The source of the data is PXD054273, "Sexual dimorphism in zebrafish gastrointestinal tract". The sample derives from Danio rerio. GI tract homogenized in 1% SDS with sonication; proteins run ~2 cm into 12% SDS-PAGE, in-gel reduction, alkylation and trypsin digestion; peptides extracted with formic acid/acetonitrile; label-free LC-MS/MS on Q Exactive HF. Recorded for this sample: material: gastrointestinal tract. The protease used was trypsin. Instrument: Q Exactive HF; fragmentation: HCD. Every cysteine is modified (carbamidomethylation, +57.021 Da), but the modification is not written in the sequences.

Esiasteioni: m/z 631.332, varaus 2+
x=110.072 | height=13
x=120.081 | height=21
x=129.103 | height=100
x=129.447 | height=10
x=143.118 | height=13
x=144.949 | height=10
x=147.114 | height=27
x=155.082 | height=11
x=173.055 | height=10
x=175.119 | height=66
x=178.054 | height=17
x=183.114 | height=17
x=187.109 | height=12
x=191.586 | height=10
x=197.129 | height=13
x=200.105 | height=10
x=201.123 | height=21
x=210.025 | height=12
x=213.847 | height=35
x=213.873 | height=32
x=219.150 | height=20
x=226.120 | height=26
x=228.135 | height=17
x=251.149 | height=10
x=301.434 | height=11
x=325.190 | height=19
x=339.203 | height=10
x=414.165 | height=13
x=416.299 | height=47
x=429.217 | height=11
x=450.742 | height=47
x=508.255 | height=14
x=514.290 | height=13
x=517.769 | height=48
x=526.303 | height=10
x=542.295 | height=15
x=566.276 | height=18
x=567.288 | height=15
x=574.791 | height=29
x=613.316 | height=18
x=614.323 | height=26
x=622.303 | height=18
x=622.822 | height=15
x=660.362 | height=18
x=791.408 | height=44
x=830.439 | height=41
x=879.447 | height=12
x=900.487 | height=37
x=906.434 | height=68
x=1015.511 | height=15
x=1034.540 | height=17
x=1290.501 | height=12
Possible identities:
- LNKDMEDLRK: 0.99
Mods: none | Chemical formula: C52H92N16O18S | Theoretical neutral mass: 1260.6496 Da | Bonds covered: 7 of 9 | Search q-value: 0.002
Fragment annotation:
x=110.072 | height=13 | assignment=none
x=120.081 | height=21 | assignment=none
x=129.103 | height=100 | assignment=y1-H2O+
x=129.447 | height=10 | assignment=none
x=143.118 | height=13 | assignment=none
x=144.949 | height=10 | assignment=none
x=147.114 | height=27 | assignment=y1+
x=155.082 | height=11 | assignment=none
x=173.055 | height=10 | assignment=none
x=175.119 | height=66 | assignment=none
x=178.054 | height=17 | assignment=none
x=183.114 | height=17 | assignment=none
x=187.109 | height=12 | assignment=none
x=191.586 | height=10 | assignment=none
x=197.129 | height=13 | assignment=none
x=200.105 | height=10 | assignment=none
x=201.123 | height=21 | assignment=none
x=210.025 | height=12 | assignment=none
x=213.847 | height=35 | assignment=none
x=213.873 | height=32 | assignment=none
x=219.150 | height=20 | assignment=none
x=226.120 | height=26 | assignment=none
x=228.135 | height=17 | assignment=b2+
x=251.149 | height=10 | assignment=none
x=301.434 | height=11 | assignment=none
x=325.190 | height=19 | assignment=none
x=339.203 | height=10 | assignment=b3-NH3+
x=414.165 | height=13 | assignment=none
x=416.299 | height=47 | assignment=y3+
x=429.217 | height=11 | assignment=none
x=450.742 | height=47 | assignment=none
x=508.255 | height=14 | assignment=none
x=514.290 | height=13 | assignment=y4-NH3+
x=517.769 | height=48 | assignment=y8++
x=526.303 | height=10 | assignment=none
x=542.295 | height=15 | assignment=none
x=566.276 | height=18 | assignment=y9-NH3++
x=567.288 | height=15 | assignment=none
x=574.791 | height=29 | assignment=y9++
x=613.316 | height=18 | assignment=none
x=614.323 | height=26 | assignment=none
x=622.303 | height=18 | assignment=none
x=622.822 | height=15 | assignment=precursor-NH3++
x=660.362 | height=18 | assignment=y5+
x=791.408 | height=44 | assignment=y6+
x=830.439 | height=41 | assignment=none
x=879.447 | height=12 | assignment=none
x=900.487 | height=37 | assignment=none
x=906.434 | height=68 | assignment=y7+
x=1015.511 | height=15 | assignment=none
x=1034.540 | height=17 | assignment=y8+
x=1290.501 | height=12 | assignment=none